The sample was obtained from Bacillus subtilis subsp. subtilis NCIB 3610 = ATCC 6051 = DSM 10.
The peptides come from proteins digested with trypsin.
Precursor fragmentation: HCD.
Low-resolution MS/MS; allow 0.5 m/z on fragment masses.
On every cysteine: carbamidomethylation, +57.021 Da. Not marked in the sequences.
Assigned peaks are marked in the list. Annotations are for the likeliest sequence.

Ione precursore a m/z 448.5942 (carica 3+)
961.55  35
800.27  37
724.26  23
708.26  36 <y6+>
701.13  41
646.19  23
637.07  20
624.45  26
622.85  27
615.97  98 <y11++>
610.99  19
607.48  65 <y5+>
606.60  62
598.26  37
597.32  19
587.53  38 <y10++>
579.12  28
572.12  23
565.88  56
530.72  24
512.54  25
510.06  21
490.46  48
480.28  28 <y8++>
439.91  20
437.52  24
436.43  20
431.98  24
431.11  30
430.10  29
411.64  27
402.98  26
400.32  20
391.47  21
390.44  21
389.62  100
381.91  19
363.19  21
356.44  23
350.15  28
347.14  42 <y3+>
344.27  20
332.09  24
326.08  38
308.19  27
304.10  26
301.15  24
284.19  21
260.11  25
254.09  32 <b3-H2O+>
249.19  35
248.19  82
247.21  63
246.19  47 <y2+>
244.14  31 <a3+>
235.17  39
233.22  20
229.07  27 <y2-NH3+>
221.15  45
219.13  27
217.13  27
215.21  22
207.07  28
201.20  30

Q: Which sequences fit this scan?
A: {"LGTINHTFLTVK": "99%"}

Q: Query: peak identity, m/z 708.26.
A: Identity of m/z 708.26: y6+ - the last 6 residues (TFLTVK), charge 1+.

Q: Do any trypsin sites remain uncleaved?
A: No.